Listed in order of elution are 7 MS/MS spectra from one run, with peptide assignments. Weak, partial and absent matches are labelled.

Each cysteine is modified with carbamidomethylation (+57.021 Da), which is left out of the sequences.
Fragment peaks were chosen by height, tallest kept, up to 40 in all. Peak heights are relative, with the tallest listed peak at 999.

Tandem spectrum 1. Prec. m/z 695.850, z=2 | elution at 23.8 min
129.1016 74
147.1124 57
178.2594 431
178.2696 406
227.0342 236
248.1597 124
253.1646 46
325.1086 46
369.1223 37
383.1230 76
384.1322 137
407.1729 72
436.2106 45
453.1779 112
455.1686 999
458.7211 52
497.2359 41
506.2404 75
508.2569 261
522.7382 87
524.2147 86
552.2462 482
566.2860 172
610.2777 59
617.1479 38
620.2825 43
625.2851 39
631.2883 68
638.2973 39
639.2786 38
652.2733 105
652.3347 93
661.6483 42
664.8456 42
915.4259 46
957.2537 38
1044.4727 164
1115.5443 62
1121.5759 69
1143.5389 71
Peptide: TRHDEYLEVTK, probability 90%
Modified residues: none | Calculated mass: 1389.6888 Da
Ion assignments:
129.1016	y1-H2O
147.1124	y1
248.1597	y2
522.7382	b8 2+
639.2786	b5
915.4259	b7
1044.4727	b8
1115.5443	y9-H2O
1143.5389	b9

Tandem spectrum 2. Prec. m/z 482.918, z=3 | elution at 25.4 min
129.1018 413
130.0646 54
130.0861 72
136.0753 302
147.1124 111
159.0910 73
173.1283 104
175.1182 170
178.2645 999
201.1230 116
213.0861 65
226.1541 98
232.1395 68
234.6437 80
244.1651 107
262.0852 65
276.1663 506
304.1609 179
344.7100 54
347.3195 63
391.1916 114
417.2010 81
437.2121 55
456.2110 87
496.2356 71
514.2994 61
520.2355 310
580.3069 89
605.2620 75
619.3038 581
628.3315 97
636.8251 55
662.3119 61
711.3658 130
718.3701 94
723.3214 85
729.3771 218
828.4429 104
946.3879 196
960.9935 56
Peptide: KSVPSETVVEDTR, probability 99%
Modified residues: none | Calculated mass: 1445.7362 Da
Ion assignments:
175.1182	y1
276.1663	y2
391.1916	y3
520.2355	y4
619.3038	y5
628.3315	b6
636.8251	b12 2+
711.3658	b7-H2O
718.3701	y6
729.3771	b7
828.4429	b8

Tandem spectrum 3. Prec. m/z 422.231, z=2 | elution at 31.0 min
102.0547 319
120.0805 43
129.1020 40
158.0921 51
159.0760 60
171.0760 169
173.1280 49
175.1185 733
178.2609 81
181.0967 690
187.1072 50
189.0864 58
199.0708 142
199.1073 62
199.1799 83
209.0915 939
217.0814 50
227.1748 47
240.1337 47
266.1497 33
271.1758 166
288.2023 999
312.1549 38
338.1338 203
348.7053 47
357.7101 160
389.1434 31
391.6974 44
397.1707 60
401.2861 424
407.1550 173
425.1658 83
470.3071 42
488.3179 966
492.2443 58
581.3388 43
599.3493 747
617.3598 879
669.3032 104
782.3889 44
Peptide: EPESILR, probability 98%
Modified residues: none | Calculated mass: 842.4498 Da
Ion assignments:
102.0547	a1
158.0921	y1-NH3
175.1185	y1
189.0864	int ES-CO
199.0708	int ES-H2O
199.1073	a2
199.1799	int IL-CO
209.0915	b2-H2O
217.0814	int ES
227.1748	int IL
271.1758	y2-NH3
288.2023	y2
338.1338	b3-H2O
348.7053	y6-H2O 2+
357.7101	y6 2+
401.2861	y3
425.1658	b4-H2O
470.3071	y4-H2O
488.3179	y4
599.3493	y5-H2O
617.3598	y5

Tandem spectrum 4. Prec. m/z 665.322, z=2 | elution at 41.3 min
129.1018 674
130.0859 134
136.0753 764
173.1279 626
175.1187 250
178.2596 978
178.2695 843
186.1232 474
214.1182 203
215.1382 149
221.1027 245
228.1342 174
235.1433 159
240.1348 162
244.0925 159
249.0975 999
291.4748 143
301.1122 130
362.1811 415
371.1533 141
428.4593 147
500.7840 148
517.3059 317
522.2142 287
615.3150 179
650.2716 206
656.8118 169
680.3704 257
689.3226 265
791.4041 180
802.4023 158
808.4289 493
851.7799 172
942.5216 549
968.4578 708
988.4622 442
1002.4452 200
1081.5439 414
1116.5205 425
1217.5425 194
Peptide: (pyro)-QHLCQYTQLR, probability 99%
Modified residues: cyclisation to pyroglutamate on the N-terminus | Calculated mass: 1328.6296 Da
Ion assignments:
136.0753	immonium Y
175.1187	y1
221.1027	a2
249.0975	b2
362.1811	b3
517.3059	y4
522.2142	b4
650.2716	b5
656.8118	precursor-NH3 2+
680.3704	y5
791.4041	y6-NH3
808.4289	y6
968.4578	y7
1081.5439	y8

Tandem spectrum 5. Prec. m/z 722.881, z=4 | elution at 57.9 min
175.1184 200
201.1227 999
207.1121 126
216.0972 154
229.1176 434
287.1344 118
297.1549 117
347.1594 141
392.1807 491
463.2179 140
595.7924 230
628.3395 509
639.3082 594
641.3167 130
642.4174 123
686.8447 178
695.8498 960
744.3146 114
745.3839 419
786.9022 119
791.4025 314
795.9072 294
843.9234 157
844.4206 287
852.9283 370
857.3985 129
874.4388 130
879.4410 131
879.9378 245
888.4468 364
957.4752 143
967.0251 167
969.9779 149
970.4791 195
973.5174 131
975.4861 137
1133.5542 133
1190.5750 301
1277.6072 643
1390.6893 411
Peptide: NKEEENLVSNNILHNQQELPIALTK, probability 60%; else none of these, probability 40%
Ion assignments:
642.4174	y6
744.3146	b6
857.3985	b7
967.0251	y17 2+

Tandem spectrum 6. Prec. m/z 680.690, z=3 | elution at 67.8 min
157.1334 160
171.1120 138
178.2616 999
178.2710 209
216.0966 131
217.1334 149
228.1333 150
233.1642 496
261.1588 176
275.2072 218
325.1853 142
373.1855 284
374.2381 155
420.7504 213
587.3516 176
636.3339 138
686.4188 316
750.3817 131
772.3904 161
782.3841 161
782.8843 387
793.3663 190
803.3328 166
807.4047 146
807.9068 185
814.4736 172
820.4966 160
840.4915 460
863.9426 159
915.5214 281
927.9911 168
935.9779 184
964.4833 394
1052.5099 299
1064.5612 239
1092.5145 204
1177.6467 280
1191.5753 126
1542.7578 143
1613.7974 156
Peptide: QSPINIDEDLTQVNVNLK, probability 90%
Modified residues: none | Calculated mass: 2039.0535 Da
Ion assignments:
216.0966	b2
374.2381	y3
587.3516	y5
636.3339	b6-NH3
686.4188	y6
750.3817	b7-H2O
814.4736	y7
915.5214	y8

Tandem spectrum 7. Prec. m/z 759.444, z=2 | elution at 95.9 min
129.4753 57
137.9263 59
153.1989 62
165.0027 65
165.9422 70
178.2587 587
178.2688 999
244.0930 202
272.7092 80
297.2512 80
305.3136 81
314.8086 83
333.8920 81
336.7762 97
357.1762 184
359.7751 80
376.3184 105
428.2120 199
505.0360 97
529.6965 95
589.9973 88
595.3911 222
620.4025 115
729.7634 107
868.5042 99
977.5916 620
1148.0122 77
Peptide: DQLALPWVPPLLR, probability 90%
Modified residues: none | Calculated mass: 1516.8766 Da
Ion assignments:
244.0930	b2
357.1762	b3
428.2120	b4
595.3911	y5
977.5916	y8

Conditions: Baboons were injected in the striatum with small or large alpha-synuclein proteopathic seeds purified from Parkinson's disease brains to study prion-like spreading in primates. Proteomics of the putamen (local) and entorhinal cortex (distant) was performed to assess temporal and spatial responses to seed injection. Conditions of this sample: organism: Papio (baboon). Digestion of the proteins employed trypsin. Instrument = Orbitrap Fusion Lumos; fragmentation = HCD.